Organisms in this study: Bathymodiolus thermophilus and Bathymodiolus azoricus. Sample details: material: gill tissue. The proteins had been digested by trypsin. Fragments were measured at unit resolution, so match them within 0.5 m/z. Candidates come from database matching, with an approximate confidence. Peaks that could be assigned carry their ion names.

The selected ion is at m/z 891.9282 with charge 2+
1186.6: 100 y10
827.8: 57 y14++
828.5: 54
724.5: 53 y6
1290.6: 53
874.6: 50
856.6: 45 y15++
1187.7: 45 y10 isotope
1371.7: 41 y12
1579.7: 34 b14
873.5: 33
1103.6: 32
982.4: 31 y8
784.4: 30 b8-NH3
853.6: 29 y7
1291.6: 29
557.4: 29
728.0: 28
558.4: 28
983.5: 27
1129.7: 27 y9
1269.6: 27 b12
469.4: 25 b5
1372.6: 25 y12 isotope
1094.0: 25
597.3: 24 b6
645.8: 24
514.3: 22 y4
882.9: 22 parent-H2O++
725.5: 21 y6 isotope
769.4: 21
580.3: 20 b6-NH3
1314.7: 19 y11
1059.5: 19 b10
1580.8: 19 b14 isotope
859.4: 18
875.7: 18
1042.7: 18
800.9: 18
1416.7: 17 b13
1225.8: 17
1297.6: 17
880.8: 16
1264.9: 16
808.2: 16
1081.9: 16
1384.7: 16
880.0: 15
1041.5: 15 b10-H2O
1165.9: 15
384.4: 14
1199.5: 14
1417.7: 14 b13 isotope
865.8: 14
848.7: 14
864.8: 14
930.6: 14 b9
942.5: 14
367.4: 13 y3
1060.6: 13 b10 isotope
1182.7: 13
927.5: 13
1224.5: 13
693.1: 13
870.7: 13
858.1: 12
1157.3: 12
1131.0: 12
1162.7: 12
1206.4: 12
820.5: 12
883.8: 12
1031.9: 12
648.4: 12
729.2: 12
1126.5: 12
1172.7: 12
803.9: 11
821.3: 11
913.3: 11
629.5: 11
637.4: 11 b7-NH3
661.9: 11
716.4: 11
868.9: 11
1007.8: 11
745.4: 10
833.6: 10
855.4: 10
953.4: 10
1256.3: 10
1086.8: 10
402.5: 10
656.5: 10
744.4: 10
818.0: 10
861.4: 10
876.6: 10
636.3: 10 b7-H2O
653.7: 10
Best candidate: AGPWGQGFEEPIFYGK, firm
Molecular formula: C86H115N19O23
Monoisotopic mass: 1781.8413 Da
Precursor mass error: +0.3 ppm
Matched intensity: 42%
Bond coverage: 12 of 15
Observed mass: 1781.842 Da